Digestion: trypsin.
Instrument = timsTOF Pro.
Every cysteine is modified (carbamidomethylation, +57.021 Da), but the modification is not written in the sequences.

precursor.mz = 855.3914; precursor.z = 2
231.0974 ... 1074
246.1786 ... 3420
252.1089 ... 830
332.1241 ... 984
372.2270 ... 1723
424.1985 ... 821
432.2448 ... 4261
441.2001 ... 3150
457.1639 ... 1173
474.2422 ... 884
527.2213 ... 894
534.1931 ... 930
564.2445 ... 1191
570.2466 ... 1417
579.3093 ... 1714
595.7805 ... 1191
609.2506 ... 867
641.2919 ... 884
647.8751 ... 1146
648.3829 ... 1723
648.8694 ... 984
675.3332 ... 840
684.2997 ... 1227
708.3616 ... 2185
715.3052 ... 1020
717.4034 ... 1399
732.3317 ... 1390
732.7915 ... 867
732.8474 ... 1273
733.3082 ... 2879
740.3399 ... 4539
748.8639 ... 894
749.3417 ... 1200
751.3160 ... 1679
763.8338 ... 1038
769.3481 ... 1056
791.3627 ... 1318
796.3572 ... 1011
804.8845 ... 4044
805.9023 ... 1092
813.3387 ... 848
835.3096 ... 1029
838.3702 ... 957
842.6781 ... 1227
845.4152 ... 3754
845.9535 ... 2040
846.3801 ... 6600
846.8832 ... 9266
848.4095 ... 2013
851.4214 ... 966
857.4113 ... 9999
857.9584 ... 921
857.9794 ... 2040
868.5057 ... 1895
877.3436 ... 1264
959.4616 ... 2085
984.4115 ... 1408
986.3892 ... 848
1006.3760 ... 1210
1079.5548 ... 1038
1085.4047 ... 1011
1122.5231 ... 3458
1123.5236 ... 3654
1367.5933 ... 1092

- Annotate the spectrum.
    846.8832 precursor-NH3++
  846.3801 precursor-H2O++
  740.3399 y12++
  432.2448 y4+
  845.4152 y7+
  1123.5236 y9+ M+1
  1122.5231 y9+
  246.1786 y2+
  441.2001 b4-H2O+
  733.3082 b6-H2O+
  708.3616 y6+
  959.4616 y8+
  579.3093 y5+
  751.3160 b6+
  570.2466 b5-H2O+
  984.4115 b8-H2O+
  231.0974 b2+
  732.7915 b12++
  252.1089 NH internal

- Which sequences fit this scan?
  - ETLDEYNHEFADVK [0.99]

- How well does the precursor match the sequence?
  Calculation gives m/z 855.3863, hence an error of +6.0 ppm.